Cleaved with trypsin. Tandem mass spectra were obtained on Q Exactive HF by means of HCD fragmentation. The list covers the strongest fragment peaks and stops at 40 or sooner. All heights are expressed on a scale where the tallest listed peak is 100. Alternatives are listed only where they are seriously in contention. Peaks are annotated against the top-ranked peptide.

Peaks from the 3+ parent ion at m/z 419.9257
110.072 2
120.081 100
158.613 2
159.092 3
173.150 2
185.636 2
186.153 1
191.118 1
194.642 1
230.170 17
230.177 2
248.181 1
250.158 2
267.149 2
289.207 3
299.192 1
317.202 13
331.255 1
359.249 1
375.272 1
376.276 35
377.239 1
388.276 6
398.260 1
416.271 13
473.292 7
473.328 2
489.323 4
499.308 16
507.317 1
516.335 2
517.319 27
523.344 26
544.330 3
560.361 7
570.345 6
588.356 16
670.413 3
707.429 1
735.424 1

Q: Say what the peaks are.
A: 120.081 -> immonium F | 230.170 -> cleaved tag | 289.207 -> a1+ | 317.202 -> b1+ | 359.249 -> y1-NH3+ | 376.276 -> y1+ | 388.276 -> a2+ | 398.260 -> b2-H2O+ | 416.271 -> b2+ | 489.323 -> a3+ | 499.308 -> b3-H2O+ | 517.319 -> b3+ | 523.344 -> y2+ | 560.361 -> a4+ | 570.345 -> b4-H2O+ | 588.356 -> b4+ | 670.413 -> y3+ | 707.429 -> a5+ | 735.424 -> b5+

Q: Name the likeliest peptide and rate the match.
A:
#1 [+229.1629]-SVTAFFK[+229.1629], probability 0.99

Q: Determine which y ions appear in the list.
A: y1, y2 and y3.